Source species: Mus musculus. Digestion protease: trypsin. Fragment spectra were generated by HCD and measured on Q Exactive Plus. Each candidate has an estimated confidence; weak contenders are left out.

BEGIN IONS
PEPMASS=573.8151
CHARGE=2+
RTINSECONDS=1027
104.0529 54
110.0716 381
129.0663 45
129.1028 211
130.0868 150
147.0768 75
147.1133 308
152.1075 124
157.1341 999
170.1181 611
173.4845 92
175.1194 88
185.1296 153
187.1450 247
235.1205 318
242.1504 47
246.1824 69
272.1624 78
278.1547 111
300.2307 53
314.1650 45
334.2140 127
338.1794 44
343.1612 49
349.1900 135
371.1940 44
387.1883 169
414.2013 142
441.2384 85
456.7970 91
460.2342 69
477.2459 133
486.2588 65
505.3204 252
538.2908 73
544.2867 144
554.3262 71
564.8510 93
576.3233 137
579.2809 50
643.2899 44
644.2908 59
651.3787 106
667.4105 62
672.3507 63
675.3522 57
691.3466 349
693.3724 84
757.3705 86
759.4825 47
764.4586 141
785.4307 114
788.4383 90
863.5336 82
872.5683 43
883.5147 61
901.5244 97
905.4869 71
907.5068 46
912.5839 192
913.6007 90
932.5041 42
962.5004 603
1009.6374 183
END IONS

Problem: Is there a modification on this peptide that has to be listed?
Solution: Yes, namely hydroxyisobutyrylation on K4.

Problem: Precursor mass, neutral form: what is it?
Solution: It comes to 1145.616 Da, via (m/z − 1.00728) × 2.

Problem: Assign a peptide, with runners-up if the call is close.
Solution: AIGK[hydroxyisobutyryl]DVQAMK
Certainty: 90%

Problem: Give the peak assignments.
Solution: 147.1133 = y1; 278.1547 = y2; 349.1900 = y3; 477.2459 = y4; 576.3233 = y5; 691.3466 = y6; 905.4869 = y7; 962.5004 = y8; 538.2908 = y9^2; 185.1296 = b2; 242.1504 = b3; 129.1028 = y1-H2O; 130.0868 = y1-NH3; 157.1341 = a2; 343.1612 = int DVQ; 387.1883 = int GK[hydroxyisobutyryl]D; 414.2013 = int DVQA; 486.2588 = int GK[hydroxyisobutyryl]DV; 104.0529 = Imm-M